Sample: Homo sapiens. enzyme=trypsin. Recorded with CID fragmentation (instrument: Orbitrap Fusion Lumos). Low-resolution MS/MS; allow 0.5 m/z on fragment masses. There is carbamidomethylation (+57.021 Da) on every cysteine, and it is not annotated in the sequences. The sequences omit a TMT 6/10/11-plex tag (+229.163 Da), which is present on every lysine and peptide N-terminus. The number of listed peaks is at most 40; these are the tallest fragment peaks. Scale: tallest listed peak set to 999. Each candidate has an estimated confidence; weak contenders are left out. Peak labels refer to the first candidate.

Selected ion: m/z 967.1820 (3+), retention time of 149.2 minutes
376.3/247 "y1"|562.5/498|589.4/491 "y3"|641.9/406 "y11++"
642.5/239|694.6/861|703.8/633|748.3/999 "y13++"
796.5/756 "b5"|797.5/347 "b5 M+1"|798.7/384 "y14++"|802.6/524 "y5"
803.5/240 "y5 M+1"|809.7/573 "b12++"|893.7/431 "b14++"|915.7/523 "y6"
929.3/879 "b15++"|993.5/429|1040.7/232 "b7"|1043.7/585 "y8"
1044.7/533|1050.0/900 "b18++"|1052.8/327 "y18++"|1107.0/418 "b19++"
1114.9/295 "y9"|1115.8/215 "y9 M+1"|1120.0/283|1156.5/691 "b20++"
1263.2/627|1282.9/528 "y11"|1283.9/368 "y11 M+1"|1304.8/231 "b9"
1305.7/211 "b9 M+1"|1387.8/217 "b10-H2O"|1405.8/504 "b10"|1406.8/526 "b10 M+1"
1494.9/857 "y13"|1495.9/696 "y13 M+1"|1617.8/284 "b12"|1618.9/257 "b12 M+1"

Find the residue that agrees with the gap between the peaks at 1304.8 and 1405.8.
Observed 101.0, residue mass 101.0, matched to threonine (T).

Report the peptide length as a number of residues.
Residue count: 23.

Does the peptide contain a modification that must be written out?
Negative.

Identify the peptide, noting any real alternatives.
SHDVQPFTYTPDPAAGALNVNVK
P(correct): 99%

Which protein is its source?
Isoform D of Nuclear factor of activated T-cells 5 (NFAT5, O94916-4), residues 551 to 573.

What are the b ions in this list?
b5, b7, b9, b10, b12, b14, b15, b18, b19 and b20.